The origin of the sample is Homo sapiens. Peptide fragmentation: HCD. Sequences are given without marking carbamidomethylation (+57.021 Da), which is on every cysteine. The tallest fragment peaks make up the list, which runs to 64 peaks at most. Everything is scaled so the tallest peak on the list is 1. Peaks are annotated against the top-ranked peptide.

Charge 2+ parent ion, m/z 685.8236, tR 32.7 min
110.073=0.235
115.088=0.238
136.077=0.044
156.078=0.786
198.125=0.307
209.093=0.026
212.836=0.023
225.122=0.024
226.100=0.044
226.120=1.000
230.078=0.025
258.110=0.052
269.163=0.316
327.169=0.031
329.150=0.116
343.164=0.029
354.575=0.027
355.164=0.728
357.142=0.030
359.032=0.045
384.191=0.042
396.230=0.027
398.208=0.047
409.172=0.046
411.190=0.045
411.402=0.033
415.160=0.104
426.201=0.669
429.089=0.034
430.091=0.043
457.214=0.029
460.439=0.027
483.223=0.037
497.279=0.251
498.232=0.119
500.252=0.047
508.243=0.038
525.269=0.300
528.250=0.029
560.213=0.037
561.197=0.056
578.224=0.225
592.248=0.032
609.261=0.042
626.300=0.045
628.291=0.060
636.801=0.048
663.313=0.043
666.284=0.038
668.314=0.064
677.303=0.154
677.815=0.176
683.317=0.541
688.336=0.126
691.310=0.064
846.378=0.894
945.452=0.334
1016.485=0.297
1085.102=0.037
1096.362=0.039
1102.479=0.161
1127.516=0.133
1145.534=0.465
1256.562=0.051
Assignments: 226.120 (b2), 846.378 (y7), 156.078 (y1), 355.164 (b3), 426.201 (b4), 683.317 (y6), 1145.534 (y10), 945.452 (y8), 269.163 (y2), 198.125 (a2), 525.269 (b5), 1016.485 (y9), 497.279 (a5), 110.073 (imm(H)), 1102.479 (b10), 1127.516 (y10-H2O), 688.336 (b6), 498.232 (y4), 329.150 (internal QEA), 415.160 (internal GQND), 628.291 (y11-H2O++), 258.110 (internal QE), 1256.562 (y11-NH3), 398.208 (a4), 409.172 (b4-NH3), 626.300 (y5), 136.077 (imm(Y)), 609.261 (y5-NH3), 384.191 (y3), 508.243 (b5-NH3), 666.284 (y6-NH3), 327.169 (a3), 343.164 (internal NDI), 209.093 (b2-NH3), 230.078 (internal ND)
Likeliest peptide: PQEAVYGQNDIH
Conf.: near certain, 99%
PTMs: none
Error: +4.7 ppm
Explained intensity: 83%
Protein: Ras GTPase-activating protein-binding protein 2 (G3BP2, Q9UN86)
Protein's organism: Homo sapiens
Order not fixed by the main ion series: P1-Q2